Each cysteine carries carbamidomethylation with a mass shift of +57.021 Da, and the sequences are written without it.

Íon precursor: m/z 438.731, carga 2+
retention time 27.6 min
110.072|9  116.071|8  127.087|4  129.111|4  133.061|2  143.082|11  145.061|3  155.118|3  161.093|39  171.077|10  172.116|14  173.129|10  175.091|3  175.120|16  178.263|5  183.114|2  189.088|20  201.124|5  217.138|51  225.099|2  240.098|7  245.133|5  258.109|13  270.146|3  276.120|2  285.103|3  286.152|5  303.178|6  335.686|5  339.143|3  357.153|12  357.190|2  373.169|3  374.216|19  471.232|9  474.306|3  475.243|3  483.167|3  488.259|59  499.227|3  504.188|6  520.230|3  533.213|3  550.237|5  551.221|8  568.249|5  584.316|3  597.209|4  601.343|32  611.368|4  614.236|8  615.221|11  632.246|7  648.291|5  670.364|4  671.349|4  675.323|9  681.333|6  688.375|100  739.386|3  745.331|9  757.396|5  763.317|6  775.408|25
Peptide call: TSSLNAQR
Conf.: confident, 99%
Modified residues: none | Calculated monoisotopic mass: 875.4461 Da | Cleavages seen: 7 of 7 | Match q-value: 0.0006 | Protein's organism: Rhizobium etli | Precursor neutral mass: 875.447 Da
Interpreted peaks:
110.072|9(none)  116.071|8(none)  127.087|4(none)  129.111|4(none)  133.061|2(none)  143.082|11(none)  145.061|3(none)  155.118|3(none)  161.093|39(a2)  171.077|10(b2-H2O)  172.116|14(none)  173.129|10(int(SL-CO))  175.091|3(none)  175.120|16(y1)  178.263|5(none)  183.114|2(int(SL-H2O))  189.088|20(b2)  201.124|5(int(SL))  217.138|51(none)  225.099|2(none)  240.098|7(none)  245.133|5(none)  258.109|13(b3-H2O)  270.146|3(none)  276.120|2(b3)  285.103|3(none)  286.152|5(y2-NH3)  303.178|6(y2)  335.686|5(y6-H2O^2)  339.143|3(none)  357.153|12(none)  357.190|2(y3-NH3)  373.169|3(none)  374.216|19(y3)  471.232|9(y4-NH3)  474.306|3(none)  475.243|3(none)  483.167|3(none)  488.259|59(y4)  499.227|3(none)  504.188|6(none)  520.230|3(none)  533.213|3(none)  550.237|5(none)  551.221|8(none)  568.249|5(none)  584.316|3(y5-NH3)  597.209|4(none)  601.343|32(y5)  611.368|4(none)  614.236|8(none)  615.221|11(none)  632.246|7(none)  648.291|5(none)  670.364|4(y6-H2O)  671.349|4(y6-NH3)  675.323|9(none)  681.333|6(none)  688.375|100(y6)  739.386|3(none)  745.331|9(none)  757.396|5(y7-H2O)  763.317|6(none)  775.408|25(y7)

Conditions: The biological material was derived from Rhizobium etli CFN 42. The sample: strain: CFN42; material: free-living cells; setting: free-living culture; time: 6 h growth; medium: minimal medium with ammonium chloride and succinate. Protease used: trypsin. Spectra were recorded on LTQ using HCD fragmentation.